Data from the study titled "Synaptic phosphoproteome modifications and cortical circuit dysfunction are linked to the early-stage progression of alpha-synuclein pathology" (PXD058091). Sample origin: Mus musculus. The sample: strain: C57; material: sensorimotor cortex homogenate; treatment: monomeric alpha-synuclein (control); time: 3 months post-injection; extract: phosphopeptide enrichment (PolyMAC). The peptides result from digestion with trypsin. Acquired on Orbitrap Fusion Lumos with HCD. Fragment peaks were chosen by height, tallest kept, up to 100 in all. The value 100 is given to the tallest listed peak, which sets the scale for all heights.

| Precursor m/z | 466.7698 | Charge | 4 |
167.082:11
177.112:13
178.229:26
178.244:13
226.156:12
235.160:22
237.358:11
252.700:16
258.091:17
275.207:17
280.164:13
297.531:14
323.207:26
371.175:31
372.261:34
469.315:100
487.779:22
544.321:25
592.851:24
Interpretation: LPC(cam)LPVKLS(ph)PPLPPKK
Chance of being right: 90%
Modified residues: carbamidomethylation on C3 and phosphorylation on S9
Formula: C85H147N20O22PS
Calculated mass: 1863.0457 Da
Precursor error: +2.3 ppm
Intensity explained: 69%
Bonds covered: 5 of 15
Measured neutral mass: 1863.050 Da
Peak assignments:
- 275.21: y2
- 372.26: y3
- 469.32: y4
- 235.16: y4^2
- 592.85: y10^2
- 371.18: b3
- 544.32: b10-98^2
- 226.16: internal PK
- 258.09: internal PC(cam)
- 323.21: internal PPK